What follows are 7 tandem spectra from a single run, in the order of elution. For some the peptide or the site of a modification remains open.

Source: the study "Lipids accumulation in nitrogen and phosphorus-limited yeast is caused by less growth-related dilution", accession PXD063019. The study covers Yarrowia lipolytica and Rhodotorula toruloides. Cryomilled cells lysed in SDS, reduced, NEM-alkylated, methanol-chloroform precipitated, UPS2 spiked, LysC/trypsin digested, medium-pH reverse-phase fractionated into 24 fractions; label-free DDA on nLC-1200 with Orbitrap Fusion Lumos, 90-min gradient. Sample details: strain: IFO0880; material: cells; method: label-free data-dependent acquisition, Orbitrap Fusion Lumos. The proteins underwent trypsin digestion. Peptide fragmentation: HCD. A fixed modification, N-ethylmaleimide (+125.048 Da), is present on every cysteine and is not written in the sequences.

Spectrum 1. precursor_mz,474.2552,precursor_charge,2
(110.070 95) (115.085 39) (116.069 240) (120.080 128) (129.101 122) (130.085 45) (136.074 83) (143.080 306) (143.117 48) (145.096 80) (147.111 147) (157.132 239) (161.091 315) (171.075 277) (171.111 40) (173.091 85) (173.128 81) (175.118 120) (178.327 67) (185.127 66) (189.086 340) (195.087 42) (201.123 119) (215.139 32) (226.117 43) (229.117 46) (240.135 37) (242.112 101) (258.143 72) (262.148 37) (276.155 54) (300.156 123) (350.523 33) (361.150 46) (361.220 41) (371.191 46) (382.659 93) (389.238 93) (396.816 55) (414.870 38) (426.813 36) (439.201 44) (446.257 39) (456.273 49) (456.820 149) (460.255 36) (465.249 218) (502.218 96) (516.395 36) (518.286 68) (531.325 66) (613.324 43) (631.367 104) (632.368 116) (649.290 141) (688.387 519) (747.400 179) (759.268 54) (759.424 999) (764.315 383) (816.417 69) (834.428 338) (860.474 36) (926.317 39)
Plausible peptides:
1. STAGLELEK 0.99
PTMs: none
Monoisotopic mass: 946.4971 Da
Mass error: -1.3 ppm
Fragment ions: 129.101: y1-18 | 130.085: y1-17 | 143.117: internal-GL-28 | 145.096: internal-TA-28 | 147.111: y1 | 161.091: a2 | 171.075: b2-18 | 171.111: internal-GL | 173.091: internal-TA | 189.086: b2 | 242.112: b3-18 | 258.143: y2-18 | 276.155: y2 | 300.156: internal-GLE | 371.191: internal-AGLE | 389.238: y3 | 465.249: p-18^2 | 518.286: y4 | 631.367: y5 | 688.387: y6 | 759.424: y7 | 860.474: y8
Likely co-fragmented peptide: ISDTGLSVR (2+), giving 175.118: y1 | 201.123: b2 | 361.220: y3 | 531.325: y5 | 632.368: y6 | 747.400: y7 | 834.428: y8

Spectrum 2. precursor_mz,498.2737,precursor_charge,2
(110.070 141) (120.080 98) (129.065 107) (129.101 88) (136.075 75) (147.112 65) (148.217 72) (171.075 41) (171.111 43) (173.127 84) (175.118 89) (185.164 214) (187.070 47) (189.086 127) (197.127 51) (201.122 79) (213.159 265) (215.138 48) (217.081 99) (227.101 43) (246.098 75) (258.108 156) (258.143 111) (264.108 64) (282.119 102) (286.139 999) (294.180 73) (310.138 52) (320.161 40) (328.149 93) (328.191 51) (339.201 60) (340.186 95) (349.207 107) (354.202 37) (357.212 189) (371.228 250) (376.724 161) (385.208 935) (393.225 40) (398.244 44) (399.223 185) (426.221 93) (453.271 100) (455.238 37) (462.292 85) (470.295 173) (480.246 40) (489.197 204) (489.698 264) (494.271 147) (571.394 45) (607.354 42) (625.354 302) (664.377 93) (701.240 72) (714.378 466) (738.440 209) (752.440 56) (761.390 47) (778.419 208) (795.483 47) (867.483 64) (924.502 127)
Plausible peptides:
1. AGEIYLTTK 0.99
PTMs: none
Monoisotopic mass: 994.5335 Da
Mass error: -0.7 ppm
Fragment ions: 129.065: b2 | 129.101: y1-18 | 136.075: Imm-Y | 147.112: y1 | 258.108: b3 | 349.207: y3 | 462.292: y4 | 625.354: y5 | 738.440: y6 | 867.483: y7 | 924.502: y8

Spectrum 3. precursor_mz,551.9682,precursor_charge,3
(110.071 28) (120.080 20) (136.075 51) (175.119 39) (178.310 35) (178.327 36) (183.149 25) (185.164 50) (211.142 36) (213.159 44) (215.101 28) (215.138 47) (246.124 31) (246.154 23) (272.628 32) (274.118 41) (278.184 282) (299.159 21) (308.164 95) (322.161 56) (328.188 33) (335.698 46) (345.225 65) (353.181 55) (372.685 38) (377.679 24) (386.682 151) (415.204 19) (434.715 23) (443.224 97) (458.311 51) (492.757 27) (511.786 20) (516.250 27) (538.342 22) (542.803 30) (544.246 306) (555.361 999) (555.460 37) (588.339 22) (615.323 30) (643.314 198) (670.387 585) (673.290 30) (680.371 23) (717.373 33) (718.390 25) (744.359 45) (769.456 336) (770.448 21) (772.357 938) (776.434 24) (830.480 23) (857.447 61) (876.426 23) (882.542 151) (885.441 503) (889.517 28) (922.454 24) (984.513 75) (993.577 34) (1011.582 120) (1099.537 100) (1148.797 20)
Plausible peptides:
1. SRGNEVEIVDPLVAR 0.99
PTMs: none
Monoisotopic mass: 1652.8846 Da
Mass error: -1.1 ppm
Fragment ions: 175.119: y1 | 183.149: internal-PL-28 | 185.164: internal-IV-28 | 211.142: internal-PL | 213.159: internal-IV | 215.101: internal-VD | 246.154: y2 | 272.628: b5^2 | 278.184: y5^2 | 322.161: b6^2 | 328.188: internal-IVD | 335.698: y6^2 | 345.225: y3 | 377.679: b7-18^2 | 386.682: b7^2 | 415.204: b4 | 434.715: b8-17^2 | 443.224: b8^2 | 458.311: y4 | 492.757: b9^2 | 516.250: a5 | 544.246: b5 | 555.361: y5 | 615.323: a6 | 643.314: b6 | 670.387: y6 | 744.359: a7 | 769.456: y7 | 772.357: b7 | 857.447: a8 | 882.542: y8 | 885.441: b8 | 984.513: b9 | 993.577: y9-18 | 1011.582: y9 | 1099.537: b10

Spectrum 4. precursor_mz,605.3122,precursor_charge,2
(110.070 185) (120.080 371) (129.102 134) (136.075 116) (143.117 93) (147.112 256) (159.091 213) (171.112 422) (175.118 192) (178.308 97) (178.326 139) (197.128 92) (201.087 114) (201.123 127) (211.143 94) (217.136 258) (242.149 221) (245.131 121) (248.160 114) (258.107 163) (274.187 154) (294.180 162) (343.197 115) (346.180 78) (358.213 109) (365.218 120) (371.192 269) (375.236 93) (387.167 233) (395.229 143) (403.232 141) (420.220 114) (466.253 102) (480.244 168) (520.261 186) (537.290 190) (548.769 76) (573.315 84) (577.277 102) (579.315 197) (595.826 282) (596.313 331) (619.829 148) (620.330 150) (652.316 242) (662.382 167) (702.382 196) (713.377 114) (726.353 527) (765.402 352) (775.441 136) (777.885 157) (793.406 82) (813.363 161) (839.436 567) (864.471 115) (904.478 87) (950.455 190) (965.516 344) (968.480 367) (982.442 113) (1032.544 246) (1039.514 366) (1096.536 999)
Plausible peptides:
1. IGAEIM(ox)VDAFK 0.99
PTMs: oxidation on M6
Monoisotopic mass: 1208.6111 Da
Mass error: -1.0 ppm
Fragment ions: 120.080: Imm-F | 129.102: y1-18 | 143.117: a2 | 147.112: y1 | 171.112: b2 | 201.087: internal-AE | 242.149: b3 | 258.107: internal-GAE | 294.180: y2 | 343.197: a4 | 365.218: y3 | 371.192: b4 | 420.220: y7^2 | 480.244: y4 | 520.261: y9^2 | 548.769: y10^2 | 573.315: p-64^2 | 579.315: y5 | 596.313: p-18^2 | 726.353: y6 | 839.436: y7 | 904.478: y8-64 | 950.455: y8-18 | 968.480: y8 | 1039.514: y9 | 1096.536: y10

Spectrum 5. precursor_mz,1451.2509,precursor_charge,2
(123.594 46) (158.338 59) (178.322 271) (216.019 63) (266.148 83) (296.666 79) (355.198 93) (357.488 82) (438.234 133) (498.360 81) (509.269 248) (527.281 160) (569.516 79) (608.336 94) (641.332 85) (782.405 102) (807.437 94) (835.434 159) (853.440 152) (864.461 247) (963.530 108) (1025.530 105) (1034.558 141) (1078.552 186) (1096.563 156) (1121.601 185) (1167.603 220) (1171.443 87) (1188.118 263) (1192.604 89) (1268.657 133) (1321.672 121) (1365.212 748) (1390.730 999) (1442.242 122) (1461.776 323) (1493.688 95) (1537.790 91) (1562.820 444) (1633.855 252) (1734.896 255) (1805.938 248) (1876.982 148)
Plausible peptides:
1. ATPSVAPASATAAATATAPTASAVGAQATAFAK 0.99
PTMs: none
Monoisotopic mass: 2900.4880 Da
Mass error: -0.2 ppm
Fragment ions: 355.198: internal-PSVA | 438.234: b5-18 | 509.269: b6-18 | 527.281: b6 | 608.336: y6 | 782.405: b9 | 807.437: y8 | 835.434: b10-18 | 853.440: b10 | 864.461: y9 | 963.530: y10 | 1025.530: b12 | 1034.558: y11 | 1078.552: b13-18 | 1096.563: b13 | 1121.601: y12 | 1167.603: b14 | 1188.118: y27^2 | 1268.657: b15 | 1321.672: b16-18 | 1365.212: y31^2 | 1390.730: y15 | 1442.242: p-18^2 | 1461.776: y16 | 1562.820: y17 | 1633.855: y18 | 1734.896: y19 | 1805.938: y20 | 1876.982: y21

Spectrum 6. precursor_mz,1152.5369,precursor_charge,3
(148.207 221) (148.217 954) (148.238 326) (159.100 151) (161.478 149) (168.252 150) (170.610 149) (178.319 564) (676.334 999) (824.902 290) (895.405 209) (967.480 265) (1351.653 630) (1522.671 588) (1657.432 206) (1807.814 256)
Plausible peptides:
1. (pyro)-QPAFNRPFESYSDPSTPLSPPNAPYANHAGSR 0.60
Fragment ions: 676.334: y13^2 | 824.902: y16^2 | 895.405: b16-18^2 | 967.480: y19^2 | 1351.653: y13 | 1522.671: b13 | 1807.814: b16

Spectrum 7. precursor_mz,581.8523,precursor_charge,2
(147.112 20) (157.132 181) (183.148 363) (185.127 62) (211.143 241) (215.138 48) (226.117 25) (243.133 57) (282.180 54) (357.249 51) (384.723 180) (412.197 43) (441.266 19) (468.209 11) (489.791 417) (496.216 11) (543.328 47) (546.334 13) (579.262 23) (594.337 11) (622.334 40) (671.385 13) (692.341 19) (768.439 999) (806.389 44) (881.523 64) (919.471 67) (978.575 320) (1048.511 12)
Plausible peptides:
1. ALPLPQWPLK 0.99
PTMs: none
Monoisotopic mass: 1161.6910 Da
Mass error: -0.8 ppm
Fragment ions: 147.112: y1 | 157.132: a2 | 183.148: internal-LP-28 | 185.127: b2 | 211.143: internal-LP | 226.117: internal-PQ | 282.180: b3 | 357.249: y3 | 384.723: y6^2 | 412.197: internal-PQW | 441.266: y7^2 | 489.791: y8^2 | 543.328: y4 | 546.334: y9^2 | 622.334: internal-PLPQW | 671.385: y5 | 768.439: y6 | 881.523: y7 | 978.575: y8
Likely co-fragmented peptide: LEINLTSDEK (2+), giving 243.133: b2 | 579.262: y5 | 692.341: y6 | 806.389: y7 | 919.471: y8 | 1048.511: y9